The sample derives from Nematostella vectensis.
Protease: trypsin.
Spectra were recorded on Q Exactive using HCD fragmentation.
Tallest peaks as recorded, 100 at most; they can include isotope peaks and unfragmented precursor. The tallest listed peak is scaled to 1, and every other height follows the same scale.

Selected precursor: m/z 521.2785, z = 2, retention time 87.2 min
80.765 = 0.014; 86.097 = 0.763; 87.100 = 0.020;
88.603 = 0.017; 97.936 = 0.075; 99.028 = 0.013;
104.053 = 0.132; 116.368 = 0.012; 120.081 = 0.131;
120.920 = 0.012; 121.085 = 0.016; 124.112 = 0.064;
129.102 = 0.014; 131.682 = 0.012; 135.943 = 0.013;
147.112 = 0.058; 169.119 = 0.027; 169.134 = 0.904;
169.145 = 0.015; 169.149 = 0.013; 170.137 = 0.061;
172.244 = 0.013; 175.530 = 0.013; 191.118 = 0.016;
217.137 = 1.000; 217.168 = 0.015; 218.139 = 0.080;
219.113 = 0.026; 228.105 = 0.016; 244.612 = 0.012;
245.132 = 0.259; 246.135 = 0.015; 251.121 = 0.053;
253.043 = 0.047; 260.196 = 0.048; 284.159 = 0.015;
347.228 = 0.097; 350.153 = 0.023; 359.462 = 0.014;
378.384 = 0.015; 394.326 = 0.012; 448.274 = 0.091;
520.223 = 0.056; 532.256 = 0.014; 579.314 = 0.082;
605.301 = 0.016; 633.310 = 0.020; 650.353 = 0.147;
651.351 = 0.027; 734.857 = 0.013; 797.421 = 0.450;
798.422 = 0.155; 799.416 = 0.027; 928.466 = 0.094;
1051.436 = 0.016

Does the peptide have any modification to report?
No, none to report.

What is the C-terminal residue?
The residue is lysine (K).

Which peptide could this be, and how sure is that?
IMFAMTSIK
Certainty: secure, 99%

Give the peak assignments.
immonium L/I at 86.10, immonium L/I isotope at 87.10, immonium M at 104.05, immonium F at 120.08, immonium F isotope at 121.09, y1-H2O at 129.10, y1 at 147.11, int(FA-CO) at 191.12, a2 at 217.14, a2 isotope at 218.14, int(FA) at 219.11, b2 at 245.13, b2 isotope at 246.14, y2 at 260.20, y3 at 347.23, int(MFA) at 350.15, y4 at 448.27, y5 at 579.31, y6 at 650.35, y6 isotope at 651.35, y7 at 797.42, y7 isotope at 798.42, y8 at 928.47

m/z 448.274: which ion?
Identity of m/z 448.274: y4 - the last 4 residues (TSIK), charge 1+.

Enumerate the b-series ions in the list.
b2.

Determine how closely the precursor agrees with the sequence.
+2.5 ppm, based on a calculated m/z of 521.2772.